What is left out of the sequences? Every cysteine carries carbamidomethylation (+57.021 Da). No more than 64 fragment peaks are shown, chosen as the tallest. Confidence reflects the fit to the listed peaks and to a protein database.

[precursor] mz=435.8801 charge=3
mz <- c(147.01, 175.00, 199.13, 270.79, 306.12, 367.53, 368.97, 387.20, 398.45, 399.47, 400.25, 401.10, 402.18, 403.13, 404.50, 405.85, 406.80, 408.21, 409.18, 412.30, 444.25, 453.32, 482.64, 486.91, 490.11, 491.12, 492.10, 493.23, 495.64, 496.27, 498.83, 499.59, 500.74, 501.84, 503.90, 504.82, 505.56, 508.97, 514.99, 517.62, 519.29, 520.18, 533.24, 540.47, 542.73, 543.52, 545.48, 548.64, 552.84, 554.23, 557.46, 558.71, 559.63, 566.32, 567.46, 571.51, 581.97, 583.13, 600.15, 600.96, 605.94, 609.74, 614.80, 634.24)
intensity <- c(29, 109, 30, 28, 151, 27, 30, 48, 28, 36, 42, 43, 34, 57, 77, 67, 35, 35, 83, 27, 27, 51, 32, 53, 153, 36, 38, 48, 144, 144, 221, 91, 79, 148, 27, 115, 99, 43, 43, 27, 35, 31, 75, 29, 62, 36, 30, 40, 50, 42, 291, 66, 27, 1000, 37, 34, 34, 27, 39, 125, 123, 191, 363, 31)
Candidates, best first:
- SSERPDTNLMR, probability 99%
PTMs: none
Formula: C51H88N18O20S
Theoretical neutral mass: 1304.6143 Da
Share of listed intensity explained: 39%
Taxon: Mus musculus
Order taken from the database: S2-E3, R4-D6, N8-L9, M10-R11
Assigned peaks: y9(2+) or b10(2+) at 566.32; b10-H2O(2+) or y9-H2O(2+) at 557.46; y10(2+) at 609.74; y2 at 306.12; y8(2+) at 501.84; y10-H2O(2+) at 600.96; b2 or y1 at 175.00; y4 at 533.24; y5 at 634.24; a2 at 147.01

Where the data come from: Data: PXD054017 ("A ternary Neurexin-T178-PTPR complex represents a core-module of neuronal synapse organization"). The study covers Mus musculus and Rattus norvegicus. The sample: material: brain membrane fraction; treatment: control IgG affinity purification; method: Orbitrap Elite, CID top10. Proteolysis: trypsin. Tandem mass spectra were obtained by CID. The fragment scans are low resolution (about ±0.5 m/z).